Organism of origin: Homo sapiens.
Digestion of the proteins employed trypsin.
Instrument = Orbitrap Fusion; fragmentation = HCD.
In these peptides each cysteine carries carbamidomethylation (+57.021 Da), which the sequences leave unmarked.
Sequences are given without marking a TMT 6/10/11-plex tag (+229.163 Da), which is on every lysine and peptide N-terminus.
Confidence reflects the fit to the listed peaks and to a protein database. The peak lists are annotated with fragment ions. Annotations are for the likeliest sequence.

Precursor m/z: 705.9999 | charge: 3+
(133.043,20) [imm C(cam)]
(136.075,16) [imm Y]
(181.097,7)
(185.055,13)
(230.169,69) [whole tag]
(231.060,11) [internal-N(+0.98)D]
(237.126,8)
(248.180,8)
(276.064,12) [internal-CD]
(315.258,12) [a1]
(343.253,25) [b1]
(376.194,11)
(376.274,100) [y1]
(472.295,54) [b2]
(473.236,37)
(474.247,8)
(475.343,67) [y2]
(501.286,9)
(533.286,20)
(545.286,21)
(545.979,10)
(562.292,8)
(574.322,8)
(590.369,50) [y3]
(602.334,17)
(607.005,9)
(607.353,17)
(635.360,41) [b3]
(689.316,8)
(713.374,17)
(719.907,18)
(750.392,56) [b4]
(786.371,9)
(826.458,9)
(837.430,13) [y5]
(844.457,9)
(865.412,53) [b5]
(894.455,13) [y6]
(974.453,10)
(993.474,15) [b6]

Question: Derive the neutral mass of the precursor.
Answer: The value is 2114.978 Da, the product of (m/z − 1.00728) and 3.

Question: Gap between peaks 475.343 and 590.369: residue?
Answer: The spacing comes out at 115.026. That corresponds to aspartate (D), residue mass 115.027.

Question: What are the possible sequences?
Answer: IEYN(+0.98)DQNDGSCDVK - 95%

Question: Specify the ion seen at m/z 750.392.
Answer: That peak, m/z 750.392, is b4: the first 4 residues (IEYN), charge 1+.

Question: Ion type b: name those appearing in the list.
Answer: b1, b2, b3, b4, b5 and b6.